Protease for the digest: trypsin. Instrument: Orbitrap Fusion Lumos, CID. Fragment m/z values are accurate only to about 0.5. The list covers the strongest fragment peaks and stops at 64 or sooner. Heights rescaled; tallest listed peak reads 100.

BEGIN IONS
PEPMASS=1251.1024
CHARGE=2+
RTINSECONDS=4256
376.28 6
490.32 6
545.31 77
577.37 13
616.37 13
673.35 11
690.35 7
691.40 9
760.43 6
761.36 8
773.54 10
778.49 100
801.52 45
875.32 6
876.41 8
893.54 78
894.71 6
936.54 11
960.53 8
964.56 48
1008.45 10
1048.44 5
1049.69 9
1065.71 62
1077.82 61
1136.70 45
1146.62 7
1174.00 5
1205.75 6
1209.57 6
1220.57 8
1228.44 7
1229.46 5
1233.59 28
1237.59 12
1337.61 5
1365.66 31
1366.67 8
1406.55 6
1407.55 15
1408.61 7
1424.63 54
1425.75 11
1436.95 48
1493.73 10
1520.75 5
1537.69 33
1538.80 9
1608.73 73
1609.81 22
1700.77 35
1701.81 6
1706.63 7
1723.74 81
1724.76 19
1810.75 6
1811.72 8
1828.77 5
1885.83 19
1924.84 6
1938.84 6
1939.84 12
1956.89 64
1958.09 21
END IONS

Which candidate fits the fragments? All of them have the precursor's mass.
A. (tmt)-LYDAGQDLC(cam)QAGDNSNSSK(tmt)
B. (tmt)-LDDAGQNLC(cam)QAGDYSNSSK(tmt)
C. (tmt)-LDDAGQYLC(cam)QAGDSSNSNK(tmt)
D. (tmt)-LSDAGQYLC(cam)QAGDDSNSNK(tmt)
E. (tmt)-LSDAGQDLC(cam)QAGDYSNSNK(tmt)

D = (tmt)-LSDAGQYLC(cam)QAGDDSNSNK(tmt).

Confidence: 99%
Marked peaks: y1+ at 376.28, y2+ at 490.32, b3+ at 545.31, y3+ at 577.37, b4+ at 616.37, b5+ at 673.35, y4+ at 691.40, y5-NH3+ at 761.36, a6+ at 773.54, y5+ at 778.49, b6+ at 801.52, y6-H2O+ at 875.32, y6-NH3+ at 876.41, y6+ at 893.54, y6+ 13C at 894.71, a7+ at 936.54, b7+ at 964.56, y7+ at 1008.45, y8-NH3+ at 1048.44, a8+ at 1049.69, y8+ at 1065.71, y9+ at 1136.70, a9+ at 1209.57, b9-NH3+ at 1220.57, b9+ at 1237.59, a10+ at 1337.61, b10+ at 1365.66, b10+ 13C at 1366.67, y11-H2O+ at 1406.55, y11-NH3+ at 1407.55, y11-NH3+ 13C at 1408.61, y11+ at 1424.63, y11+ 13C at 1425.75, b12+ at 1493.73, y12-NH3+ at 1520.75, y12+ at 1537.69, y12+ 13C at 1538.80, b13+ at 1608.73, b13+ 13C at 1609.81, y13+ at 1700.77, y13+ 13C at 1701.81, b14-NH3+ at 1706.63, b14+ at 1723.74, b14+ 13C at 1724.76, y14+ at 1828.77, y15+ at 1885.83, b16+ at 1924.84, y16-H2O+ at 1938.84, y16-NH3+ at 1939.84, y16+ at 1956.89